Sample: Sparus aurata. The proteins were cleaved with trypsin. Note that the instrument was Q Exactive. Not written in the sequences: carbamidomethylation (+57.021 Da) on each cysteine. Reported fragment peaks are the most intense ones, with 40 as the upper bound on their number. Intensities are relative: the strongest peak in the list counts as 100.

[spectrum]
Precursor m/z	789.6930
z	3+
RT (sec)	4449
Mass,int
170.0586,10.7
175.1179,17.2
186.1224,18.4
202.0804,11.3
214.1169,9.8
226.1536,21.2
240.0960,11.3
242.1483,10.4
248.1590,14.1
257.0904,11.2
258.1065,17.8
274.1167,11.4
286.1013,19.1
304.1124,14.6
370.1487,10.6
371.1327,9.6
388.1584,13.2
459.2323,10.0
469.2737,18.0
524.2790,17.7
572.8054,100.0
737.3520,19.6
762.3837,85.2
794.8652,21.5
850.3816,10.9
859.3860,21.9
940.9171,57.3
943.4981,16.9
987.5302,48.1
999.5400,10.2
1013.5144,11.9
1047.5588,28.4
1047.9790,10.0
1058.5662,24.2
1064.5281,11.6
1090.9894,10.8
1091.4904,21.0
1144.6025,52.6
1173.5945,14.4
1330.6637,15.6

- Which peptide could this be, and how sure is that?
  WSNVYEDNGEDAPKPFTGNAR, 0.99

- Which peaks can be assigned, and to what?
  762.3837 is y7, 940.9171 is y17(2+), 987.5302 is y9, 1058.5662 is y10, 859.3860 is y16(2+), 794.8652 is y15(2+), 226.1536 is int(PK), 1091.4904 is y20(2+) 13C, 737.3520 is y14(2+), 186.1224 is int(NV-CO), 175.1179 is y1, 1173.5945 is y11, 388.1584 is b3, 274.1167 is b2, 202.0804 is int(SN), 850.3816 is y16-H2O(2+), 1090.9894 is y20(2+), 370.1487 is b3-H2O, 214.1169 is int(NV), 371.1327 is b3-NH3